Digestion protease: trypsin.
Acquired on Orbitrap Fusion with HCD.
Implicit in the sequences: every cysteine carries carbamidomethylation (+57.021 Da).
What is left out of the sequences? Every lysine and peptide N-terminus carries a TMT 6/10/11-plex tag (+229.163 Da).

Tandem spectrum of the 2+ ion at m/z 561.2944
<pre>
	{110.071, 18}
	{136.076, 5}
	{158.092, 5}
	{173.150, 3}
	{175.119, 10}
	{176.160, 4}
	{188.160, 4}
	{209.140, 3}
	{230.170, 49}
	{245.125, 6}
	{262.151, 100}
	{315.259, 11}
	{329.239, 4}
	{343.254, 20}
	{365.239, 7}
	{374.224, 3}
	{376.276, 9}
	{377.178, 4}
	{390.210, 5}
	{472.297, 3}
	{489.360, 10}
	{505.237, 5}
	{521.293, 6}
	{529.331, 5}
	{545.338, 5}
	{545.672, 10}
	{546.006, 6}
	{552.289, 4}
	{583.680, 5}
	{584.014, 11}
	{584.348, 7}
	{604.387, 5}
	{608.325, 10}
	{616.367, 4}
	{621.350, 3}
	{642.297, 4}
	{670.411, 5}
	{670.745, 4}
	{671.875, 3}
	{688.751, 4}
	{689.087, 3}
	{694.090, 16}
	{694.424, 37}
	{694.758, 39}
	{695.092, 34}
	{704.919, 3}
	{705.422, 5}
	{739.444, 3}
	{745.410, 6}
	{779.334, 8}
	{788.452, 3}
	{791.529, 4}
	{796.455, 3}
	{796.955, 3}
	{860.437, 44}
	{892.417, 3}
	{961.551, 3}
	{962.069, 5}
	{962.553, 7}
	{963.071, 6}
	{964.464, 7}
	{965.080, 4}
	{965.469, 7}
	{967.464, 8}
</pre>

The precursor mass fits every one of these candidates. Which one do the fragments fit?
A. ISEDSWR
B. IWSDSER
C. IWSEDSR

Option C.

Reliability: 99%
What each peak is: 158.092 y1-NH3, 175.119 y1, 230.170 cleaved tag, 245.125 y2-NH3, 262.151 y2, 315.259 a1, 343.254 b1, 377.178 y3, 529.331 b2, 552.289 p-H2O++, 616.367 b3, 745.410 b4, 779.334 y6, 860.437 b5